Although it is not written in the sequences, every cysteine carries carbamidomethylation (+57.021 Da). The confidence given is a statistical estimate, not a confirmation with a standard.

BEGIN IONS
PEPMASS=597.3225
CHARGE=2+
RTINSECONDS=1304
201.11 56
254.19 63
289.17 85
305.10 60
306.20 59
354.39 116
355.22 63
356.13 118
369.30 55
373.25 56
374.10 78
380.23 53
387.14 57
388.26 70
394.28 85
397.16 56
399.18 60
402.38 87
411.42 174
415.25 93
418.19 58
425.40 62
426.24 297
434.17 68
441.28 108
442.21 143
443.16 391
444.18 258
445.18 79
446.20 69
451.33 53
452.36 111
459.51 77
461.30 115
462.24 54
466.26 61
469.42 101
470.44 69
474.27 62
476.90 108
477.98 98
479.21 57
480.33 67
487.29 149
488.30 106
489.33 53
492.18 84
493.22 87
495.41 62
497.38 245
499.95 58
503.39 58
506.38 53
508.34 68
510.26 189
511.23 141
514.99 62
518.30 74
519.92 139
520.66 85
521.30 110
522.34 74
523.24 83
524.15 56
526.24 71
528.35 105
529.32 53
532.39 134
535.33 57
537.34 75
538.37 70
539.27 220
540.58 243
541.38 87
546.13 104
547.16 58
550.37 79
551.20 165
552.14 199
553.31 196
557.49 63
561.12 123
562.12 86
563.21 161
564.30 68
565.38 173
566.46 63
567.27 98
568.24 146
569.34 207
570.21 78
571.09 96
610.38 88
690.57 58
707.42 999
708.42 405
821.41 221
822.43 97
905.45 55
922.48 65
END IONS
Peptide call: LSATNPALHNR
Est. probability: 99%
Also possible: n/a
PTMs: none
Share of listed intensity explained: 31%
Bond coverage: 8 of 10
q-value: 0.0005
Protein's organism: Trypanosoma cruzi
Neutral mass: 1192.630 Da
Order taken from the database: L1-S2, N10-R11
Matched peaks: b(2) = 201.11, b(3)-18 = 254.19, y(2) = 289.17, y(6)(2+) = 354.39, b(4) = 373.25, y(7)(2+) = 411.42, y(3) = 426.24, b(5) = 487.29, y(9)(2+) = 497.38, y(4)-18 = 521.30, y(4) = 539.27, b(6)-17 = 567.27, y(5) = 610.38, y(6) = 707.42, y(6)+i = 708.42, y(7) = 821.41, y(7)+i = 822.43, y(8) = 922.48

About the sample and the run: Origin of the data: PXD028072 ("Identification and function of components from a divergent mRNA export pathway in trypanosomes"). This one is from Trypanosoma cruzi Dm28c. The enzyme used for digestion was trypsin. Instrument of acquisition: LTQ Orbitrap XL ETD. Expect fragment mass errors of up to 0.5 m/z.